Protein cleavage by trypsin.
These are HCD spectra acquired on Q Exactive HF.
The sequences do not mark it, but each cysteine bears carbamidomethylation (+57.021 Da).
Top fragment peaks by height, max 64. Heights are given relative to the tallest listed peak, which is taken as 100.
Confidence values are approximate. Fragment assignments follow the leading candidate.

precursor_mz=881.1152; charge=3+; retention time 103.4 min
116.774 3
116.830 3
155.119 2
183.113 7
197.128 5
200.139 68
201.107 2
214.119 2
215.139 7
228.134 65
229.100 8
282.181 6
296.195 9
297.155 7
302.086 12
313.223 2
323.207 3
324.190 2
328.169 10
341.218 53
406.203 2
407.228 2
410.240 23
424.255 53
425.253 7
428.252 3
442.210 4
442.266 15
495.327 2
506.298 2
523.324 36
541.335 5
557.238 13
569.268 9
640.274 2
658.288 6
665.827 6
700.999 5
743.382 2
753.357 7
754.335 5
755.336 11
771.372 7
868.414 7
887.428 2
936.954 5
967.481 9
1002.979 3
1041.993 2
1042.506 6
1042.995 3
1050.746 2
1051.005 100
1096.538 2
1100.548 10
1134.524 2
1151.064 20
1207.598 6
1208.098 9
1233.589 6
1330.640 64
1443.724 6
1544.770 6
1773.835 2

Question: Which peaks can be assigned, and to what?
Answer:
406.203,y4
569.268,y5
755.336,y7
868.414,y8
967.481,y9
1096.538,y10
1233.589,y11
1330.640,y12
665.827,y12²⁺
1443.724,y13
1544.770,y14
1773.835,y16
887.428,y16²⁺
936.954,y17²⁺
1051.005,y19²⁺
1100.548,y20²⁺
1151.064,y21²⁺
1207.598,y22²⁺
228.134,b2
341.218,b3
442.266,b4
541.335,b5
1041.993,y19-H2O²⁺
1042.506,y19-NH3²⁺
323.207,b3-H2O
324.190,b3-NH3
424.255,b4-H2O
523.324,b5-H2O
200.139,a2
313.223,a3
197.128,int(VP)
201.107,int(PM-CO)
214.119,int(VN)
215.139,int(IT)
229.100,int(PM)
328.169,int(VPM)
442.210,int(PMVN)
557.238,int(PMVND)
658.288,int(PMVNDT)
1208.098,y22²⁺ iso1

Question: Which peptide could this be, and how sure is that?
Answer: NLITVPMVNDTLPHEVLGEYSGSR - near certain

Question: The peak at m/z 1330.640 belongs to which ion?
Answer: The ion at m/z 1330.640 is y12, corresponding to the last 12 residues (PHEVLGEYSGSR), charge 1+.

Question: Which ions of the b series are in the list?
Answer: b2, b3, b4 and b5.

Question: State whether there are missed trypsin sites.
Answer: Zero.

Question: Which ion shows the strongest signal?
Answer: The peak at m/z 1051.005 belongs to y19²⁺, i.e. the last 19 residues (PMVNDTLPHEVLGEYSGSR), charge 2+.